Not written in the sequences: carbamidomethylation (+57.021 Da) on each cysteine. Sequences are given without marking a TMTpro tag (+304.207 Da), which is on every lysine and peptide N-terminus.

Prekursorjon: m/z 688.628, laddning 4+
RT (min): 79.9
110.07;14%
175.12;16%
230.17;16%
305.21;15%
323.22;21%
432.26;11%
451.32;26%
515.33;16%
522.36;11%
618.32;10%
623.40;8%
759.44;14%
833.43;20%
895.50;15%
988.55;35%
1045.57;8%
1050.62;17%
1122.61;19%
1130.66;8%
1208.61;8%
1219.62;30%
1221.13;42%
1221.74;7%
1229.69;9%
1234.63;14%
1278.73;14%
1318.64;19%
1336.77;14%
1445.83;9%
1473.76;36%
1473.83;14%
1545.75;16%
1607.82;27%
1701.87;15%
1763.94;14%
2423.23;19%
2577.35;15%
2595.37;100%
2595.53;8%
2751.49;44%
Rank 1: ARPFPDGLAEDIDKGEVSAR 0.90
Theoretical neutral mass: 2750.4848 Da
Intensity explained: 36%
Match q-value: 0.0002
Protein: Elongation factor 2 (Eef2, P58252)
Residues: 606-625
Organism: Mus musculus
Observed mass: 2750.483 Da
Residues the ladder does not order: A1-D6, L8-A9, E10-D11, I12-D13, G15-E16, V17-A19
What each peak is: 175.12 [y1 +R], 432.26 [y4 +VSA], 618.32 [y6 +GE], 1050.62 [y7 +K], 1278.73 [y9 +ID], 1763.94 [y14], 988.55 [b6], 1045.57 [b7 +G], 1229.69 [b9 +LA], 1473.76 [b11 +ED], 1701.87 [b13 +ID], 515.33 [b2-NH3], 759.44 [b4-NH3], 2751.49 [parent], 305.21 [whole tag]

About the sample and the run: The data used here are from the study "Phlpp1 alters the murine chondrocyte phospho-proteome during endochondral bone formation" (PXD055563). Source organism: Mus musculus. The protease here was trypsin. Measurements were performed with Orbitrap Fusion Lumos as the instrument.